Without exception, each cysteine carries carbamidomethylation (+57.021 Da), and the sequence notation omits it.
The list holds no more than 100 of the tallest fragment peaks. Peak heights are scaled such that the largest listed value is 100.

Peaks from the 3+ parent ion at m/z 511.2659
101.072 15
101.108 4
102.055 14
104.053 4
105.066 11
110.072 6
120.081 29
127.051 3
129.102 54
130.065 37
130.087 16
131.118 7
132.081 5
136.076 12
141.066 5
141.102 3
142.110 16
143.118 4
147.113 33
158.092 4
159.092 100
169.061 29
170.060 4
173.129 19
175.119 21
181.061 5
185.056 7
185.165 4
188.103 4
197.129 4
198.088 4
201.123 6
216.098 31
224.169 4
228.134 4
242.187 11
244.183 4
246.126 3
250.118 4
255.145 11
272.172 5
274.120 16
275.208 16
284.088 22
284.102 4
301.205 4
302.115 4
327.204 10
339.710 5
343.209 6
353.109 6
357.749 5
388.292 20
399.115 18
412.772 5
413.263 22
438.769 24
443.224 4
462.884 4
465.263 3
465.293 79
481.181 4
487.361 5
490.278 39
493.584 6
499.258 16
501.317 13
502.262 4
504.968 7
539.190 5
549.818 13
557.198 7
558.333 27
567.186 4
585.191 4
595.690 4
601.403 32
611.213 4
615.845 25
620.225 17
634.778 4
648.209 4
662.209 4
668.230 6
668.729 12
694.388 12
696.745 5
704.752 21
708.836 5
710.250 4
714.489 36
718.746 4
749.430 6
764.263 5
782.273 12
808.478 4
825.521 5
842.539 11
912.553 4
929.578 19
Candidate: EGDDWSQLNVLKK, 99%
Share of listed intensity explained: 58% | Protein: Sodium channel modifier 1 (SCNM1, Q9BWG6) | Measured neutral mass: 1530.776 Da
Annotated peaks:
  147.113 y1+
  275.208 y2+
  388.292 y3+
  487.361 y4+
  244.183 y4++
  601.403 y5+
  301.205 y5++
  714.489 y6+
  357.749 y6++
  842.539 y7+
  929.578 y8+
  465.293 y8++
  558.333 y9++
  615.845 y10++
  129.102 y1-H2O+
  130.087 y1-NH3+
  825.521 y7-NH3+
  413.263 y7-NH3++
  912.553 y8-NH3+
  549.818 y9-NH3++
  169.061 b2-H2O+
  284.088 b3-H2O+
  399.115 b4-H2O+
  585.191 b5-H2O+
  102.055 a1+
  188.103 SQ-CO internal
  198.088 SQ-H2O internal
  216.098 SQ internal
  228.134 LN internal
  242.187 LK internal
  246.126 WS-CO internal
  274.120 WS internal
  302.115 DW internal
  327.204 LNV internal
  443.224 SQLN internal
  101.072 Imm-Q
  101.108 Imm-K
  159.092 Imm-W

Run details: Material from Homo sapiens was analysed. The study develops serial RNA interactome capture (serIC), repeated oligo-dT purification of UV-crosslinked poly(A) RNA-protein complexes, and applies it to nuclei of proliferating K562 cells to define the nuclear RNA-binding proteome. UV-crosslinked samples are compared with non-crosslinked controls across several replicate experiments. Whole proteomes of nuclear and cytoplasmic fractions are also measured for protein abundance. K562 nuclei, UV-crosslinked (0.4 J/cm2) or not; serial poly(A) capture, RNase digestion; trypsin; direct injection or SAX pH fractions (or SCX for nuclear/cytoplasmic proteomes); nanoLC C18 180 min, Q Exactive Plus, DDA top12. Sample details: strain: K562; material: cytoplasmic fraction; extract: total protein; method: nanoLC-MS/MS Q Exactive Plus, data-dependent. Proteolysis: trypsin. Fragmentation was done with HCD.